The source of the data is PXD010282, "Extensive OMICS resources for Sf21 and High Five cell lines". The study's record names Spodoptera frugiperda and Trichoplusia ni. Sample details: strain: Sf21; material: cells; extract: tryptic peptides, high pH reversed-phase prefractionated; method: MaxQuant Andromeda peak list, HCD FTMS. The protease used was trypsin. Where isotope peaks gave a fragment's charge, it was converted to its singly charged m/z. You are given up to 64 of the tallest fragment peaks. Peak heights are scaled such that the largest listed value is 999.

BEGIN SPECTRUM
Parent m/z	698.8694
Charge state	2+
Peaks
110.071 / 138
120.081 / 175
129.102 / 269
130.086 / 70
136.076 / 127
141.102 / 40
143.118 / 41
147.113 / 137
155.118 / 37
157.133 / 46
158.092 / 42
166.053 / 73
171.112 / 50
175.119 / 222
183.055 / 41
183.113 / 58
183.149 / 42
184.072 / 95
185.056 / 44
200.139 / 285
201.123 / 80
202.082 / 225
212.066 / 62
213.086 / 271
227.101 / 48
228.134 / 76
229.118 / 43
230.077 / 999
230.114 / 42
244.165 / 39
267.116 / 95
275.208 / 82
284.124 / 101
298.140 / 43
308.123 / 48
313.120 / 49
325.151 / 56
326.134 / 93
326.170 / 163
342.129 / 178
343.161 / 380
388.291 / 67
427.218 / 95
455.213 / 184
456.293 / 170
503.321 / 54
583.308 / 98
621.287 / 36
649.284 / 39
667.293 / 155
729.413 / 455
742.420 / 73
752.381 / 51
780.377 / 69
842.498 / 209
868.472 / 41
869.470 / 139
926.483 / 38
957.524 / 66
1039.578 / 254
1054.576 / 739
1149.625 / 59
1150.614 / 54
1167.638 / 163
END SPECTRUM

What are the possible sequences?
NDIPDIPEDIKK - 0.99

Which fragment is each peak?
y1-H2O	129.102
y1-NH3	130.086
y1	147.113
int(DI-CO)	201.123
a2	202.082
b2-H2O	212.066
int(PD)	213.086
int(PE)	227.101
int(DI)	229.118
b2	230.077
y2	275.208
b3-H2O	325.151
b3-NH3	326.134
int(DIP)	326.170
int(PED)	342.129
b3	343.161
y3	388.291
int(DIPE)	455.213
y4	503.321
int(PEDIK)	583.308
int(PDIPED)	667.293
y6	729.413
y7	842.498
y8	957.524
y9	1054.576

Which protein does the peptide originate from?
Protein lap4 isoform X1 (LOC118269574, A0A9R0ED79, Spodoptera frugiperda), residues 92 to 103 (shared; other genes: 1).